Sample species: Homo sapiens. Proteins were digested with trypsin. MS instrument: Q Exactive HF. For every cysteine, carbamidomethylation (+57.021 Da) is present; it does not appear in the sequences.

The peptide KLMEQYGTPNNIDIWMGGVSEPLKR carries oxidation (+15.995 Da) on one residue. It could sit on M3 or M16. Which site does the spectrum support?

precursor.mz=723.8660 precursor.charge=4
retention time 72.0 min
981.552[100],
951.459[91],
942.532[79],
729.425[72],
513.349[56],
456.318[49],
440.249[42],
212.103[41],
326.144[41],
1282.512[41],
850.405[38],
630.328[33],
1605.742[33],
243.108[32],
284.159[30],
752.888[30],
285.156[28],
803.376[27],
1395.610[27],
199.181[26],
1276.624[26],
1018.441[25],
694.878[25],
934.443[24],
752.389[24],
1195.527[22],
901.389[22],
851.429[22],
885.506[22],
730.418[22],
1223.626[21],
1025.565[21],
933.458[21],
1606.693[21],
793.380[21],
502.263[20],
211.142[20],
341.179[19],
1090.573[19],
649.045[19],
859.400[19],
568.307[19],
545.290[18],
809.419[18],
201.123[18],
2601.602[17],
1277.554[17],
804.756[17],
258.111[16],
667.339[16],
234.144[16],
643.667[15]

M16 is the site: KLMEQYGTPNNIDIWM(+15.99)GGVSEPLKR. Take b7 at 850.405, b8 at 951.459 and b11 at 1276.624: this evidence fits M16 and not M3.

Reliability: 99%
Assigned peaks: 951.459 [b8]; 942.532 [y9]; 729.425 [y6]; 513.349 [y4]; 326.144 [int. PNN]; 850.405 [b7]; 630.328 [b5]; 752.888 [y13 2+ isotope]; 1276.624 [b11]; 694.878 [y12 2+]; 934.443 [b8-NH3]; 752.389 [y13 2+]; 885.506 [y8]; 933.458 [b8-H2O]; 793.380 [b6]; 502.263 [b4]; 545.290 [y10 2+]; 667.339 [int. PNNIDI]